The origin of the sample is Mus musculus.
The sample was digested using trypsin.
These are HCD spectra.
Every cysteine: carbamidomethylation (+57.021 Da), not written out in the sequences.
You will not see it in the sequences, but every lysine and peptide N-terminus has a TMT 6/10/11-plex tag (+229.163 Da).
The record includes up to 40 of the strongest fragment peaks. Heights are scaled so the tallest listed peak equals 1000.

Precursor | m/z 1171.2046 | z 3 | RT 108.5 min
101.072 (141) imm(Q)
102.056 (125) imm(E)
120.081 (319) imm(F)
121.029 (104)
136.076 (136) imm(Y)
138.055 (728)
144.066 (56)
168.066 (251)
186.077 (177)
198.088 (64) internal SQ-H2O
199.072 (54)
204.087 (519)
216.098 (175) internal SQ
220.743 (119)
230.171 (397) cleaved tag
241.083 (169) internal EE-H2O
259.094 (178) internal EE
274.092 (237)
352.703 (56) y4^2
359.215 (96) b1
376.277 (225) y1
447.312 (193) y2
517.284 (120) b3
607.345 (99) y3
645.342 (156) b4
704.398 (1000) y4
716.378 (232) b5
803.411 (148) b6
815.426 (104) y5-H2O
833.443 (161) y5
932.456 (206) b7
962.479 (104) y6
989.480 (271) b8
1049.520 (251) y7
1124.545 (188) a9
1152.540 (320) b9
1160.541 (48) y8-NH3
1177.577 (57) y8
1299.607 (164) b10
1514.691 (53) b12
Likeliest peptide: EGTQASEGYFSQSQEEEFAQSEEPCAK
How sure: 99%
Modified residues: only the fixed ones
Monoisotopic mass: 3510.5775 Da
Error: +4.1 ppm
Intensity explained: 73%
Protein match: Drebrin (Dbn1, Q9QXS6)
Residues: 646-672
Species: Mus musculus
Measured neutral mass: 3510.592 Da
Order not fixed by the main ion series: G2-T3, S11-Q12, S13-A19